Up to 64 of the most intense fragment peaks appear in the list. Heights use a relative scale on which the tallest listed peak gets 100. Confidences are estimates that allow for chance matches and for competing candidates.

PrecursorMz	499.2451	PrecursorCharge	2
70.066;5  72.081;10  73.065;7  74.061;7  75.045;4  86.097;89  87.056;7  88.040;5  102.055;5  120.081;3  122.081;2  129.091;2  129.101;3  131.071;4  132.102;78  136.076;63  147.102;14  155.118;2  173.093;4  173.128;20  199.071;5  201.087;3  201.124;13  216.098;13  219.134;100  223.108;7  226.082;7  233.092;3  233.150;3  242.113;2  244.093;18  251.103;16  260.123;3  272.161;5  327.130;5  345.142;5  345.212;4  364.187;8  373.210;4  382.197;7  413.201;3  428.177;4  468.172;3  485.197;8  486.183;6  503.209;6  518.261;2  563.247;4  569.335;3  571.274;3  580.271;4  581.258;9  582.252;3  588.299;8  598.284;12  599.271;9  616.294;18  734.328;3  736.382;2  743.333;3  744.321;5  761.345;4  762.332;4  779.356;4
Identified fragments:
immonium T	74.061
immonium L/I	86.097
a1	87.056
immonium E	102.055
y1	132.102
immonium Y	136.076
y2-H2O	201.124
a2	216.098
y2	219.134
internal YS-CO	223.108
b2-H2O	226.082
internal YS-H2O	233.092
internal TTG-H2O	242.113
b2	244.093
internal YS	251.103
internal TTG	260.123
internal TGL	272.161
b3-H2O	327.130
b3	345.142
y3-H2O	364.187
internal TTGL	373.210
y3	382.197
b4-H2O	428.177
b5-H2O	485.197
b5-NH3	486.183
b5	503.209
a6	588.299
b6-H2O	598.284
b6-NH3	599.271
b6	616.294
y7-H2O	736.382
b7-H2O	761.345
b7-NH3	762.332
b7	779.356
Matches:
  NETTGLYSL [very strong]
PTMs: none
Formula: C43H68N10O17
Calculated mass: 996.4764 Da
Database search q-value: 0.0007
Species: Homo sapiens
Measured neutral mass: 996.476 Da

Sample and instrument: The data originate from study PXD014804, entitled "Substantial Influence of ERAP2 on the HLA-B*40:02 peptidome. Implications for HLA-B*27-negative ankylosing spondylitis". Species sampled: Homo sapiens. Recorded for this sample: strain: HMy2.C1R transfected with HLA-B*40:02; material: B lymphoblastoid cells; extract: HLA class I-bound peptides (W6/32 immunoaffinity, acid elution). The peptides went into the measurement without being digested by a protease. These are HCD spectra acquired on Q Exactive.